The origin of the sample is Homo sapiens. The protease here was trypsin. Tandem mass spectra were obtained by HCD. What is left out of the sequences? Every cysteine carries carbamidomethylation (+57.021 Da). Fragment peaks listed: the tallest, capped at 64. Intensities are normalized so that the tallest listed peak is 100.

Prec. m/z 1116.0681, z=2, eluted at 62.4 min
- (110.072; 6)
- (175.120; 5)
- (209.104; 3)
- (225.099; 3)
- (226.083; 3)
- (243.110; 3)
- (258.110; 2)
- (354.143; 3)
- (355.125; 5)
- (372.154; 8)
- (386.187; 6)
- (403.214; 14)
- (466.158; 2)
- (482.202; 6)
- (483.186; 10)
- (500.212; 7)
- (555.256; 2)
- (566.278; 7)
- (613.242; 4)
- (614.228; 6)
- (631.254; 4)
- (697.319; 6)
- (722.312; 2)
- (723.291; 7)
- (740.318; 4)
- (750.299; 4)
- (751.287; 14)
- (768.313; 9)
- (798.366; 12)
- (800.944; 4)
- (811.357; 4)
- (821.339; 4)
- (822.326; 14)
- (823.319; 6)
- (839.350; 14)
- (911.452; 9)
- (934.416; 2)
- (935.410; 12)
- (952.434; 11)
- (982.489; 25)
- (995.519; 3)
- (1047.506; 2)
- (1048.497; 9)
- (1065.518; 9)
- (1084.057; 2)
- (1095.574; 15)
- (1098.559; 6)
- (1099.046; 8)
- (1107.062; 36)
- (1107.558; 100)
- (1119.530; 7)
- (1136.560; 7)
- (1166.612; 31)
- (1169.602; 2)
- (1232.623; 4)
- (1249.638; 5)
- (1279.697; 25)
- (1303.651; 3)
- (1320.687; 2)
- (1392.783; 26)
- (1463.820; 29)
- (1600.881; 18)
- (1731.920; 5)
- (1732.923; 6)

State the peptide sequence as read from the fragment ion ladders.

The precursor ion at m/z 1116.0681 carries charge 2+, so its neutral mass is 2230.122 Da.

With water plus a proton (19.018) as the starting point, the y ladder from the C-terminus reads:
y1 175.120: +156.102 = R
y3 403.214: +228.094 = a gap (could be D + L/I, or E + V, or M + P, or N + N, in either order)
y4 566.278: +163.064 = Y
y5 697.319: +131.041 = M
y6 798.366: +101.047 = T
y7 911.452: +113.086 = L/I
y8 982.489: +71.037 = A
y9 1095.574: +113.085 = L/I
y10 1166.612: +71.038 = A
y11 1279.697: +113.085 = L/I
y12 1392.783: +113.086 = L/I
y13 1463.820: +71.037 = A
y14 1600.881: +137.061 = H
y15 1731.920: +131.039 = M
The gap from the last y ion to the whole peptide (MH+) is 499.21, which corresponds to a gap of unknown composition

Here is the b series, read from the N-terminus and starting from a proton (1.007):
b2 243.110: +242.103 = a gap (could be N + Q, in either order)
b3 372.154: +129.044 = E
b4 500.212: +128.058 = Q
b5 631.254: +131.042 = M
b6 768.313: +137.059 = H
b7 839.350: +71.037 = A
b8 952.434: +113.084 = L/I
b9 1065.518: +113.084 = L/I
b10 1136.560: +71.042 = A
b11 1249.638: +113.078 = L/I
b12 1320.687: +71.049 = A

That gives [242.103]EQMHALLALALTMY[228.094]R; these steps do not settle the rest. I and L are not distinguished.

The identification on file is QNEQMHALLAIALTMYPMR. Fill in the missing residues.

Gap 242.103 -> QN (242.102)
Gap 228.094 -> PM (228.093)
The whole peptide comes to 2230.106 Da, against 2230.122 measured.

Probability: 99%
Peaks accounted for: 175.120 is y1 | 403.214 is y3 | 566.278 is y4 | 697.319 is y5 | 798.366 is y6 | 911.452 is y7 | 982.489 is y8 | 1095.574 is y9 | 1166.612 is y10 | 1279.697 is y11 | 1392.783 is y12 | 1463.820 is y13 | 1600.881 is y14 | 800.944 is y14^2 | 1731.920 is y15 | 243.110 is b2 | 372.154 is b3 | 500.212 is b4 | 631.254 is b5 | 768.313 is b6 | 839.350 is b7 | 952.434 is b8 | 1065.518 is b9 | 1136.560 is b10 | 1249.638 is b11 | 1320.687 is b12 | 386.187 is y3-NH3 | 225.099 is b2-H2O | 226.083 is b2-NH3 | 354.143 is b3-H2O | 355.125 is b3-NH3 | 482.202 is b4-H2O | 483.186 is b4-NH3 | 613.242 is b5-H2O | 614.228 is b5-NH3 | 750.299 is b6-H2O | 751.287 is b6-NH3 | 821.339 is b7-H2O | 822.326 is b7-NH3 | 934.416 is b8-H2O | 935.410 is b8-NH3 | 1047.506 is b9-H2O | 1048.497 is b9-NH3 | 1119.530 is b10-NH3 | 1232.623 is b11-NH3 | 1303.651 is b12-NH3 | 740.318 is a6 | 811.357 is a7 | 1107.062 is p-H2O^2 | 1107.558 is p-NH3^2 | 209.104 is internal HA | 258.110 is internal EQ | 110.072 is H immonium | 1732.923 is y15 13C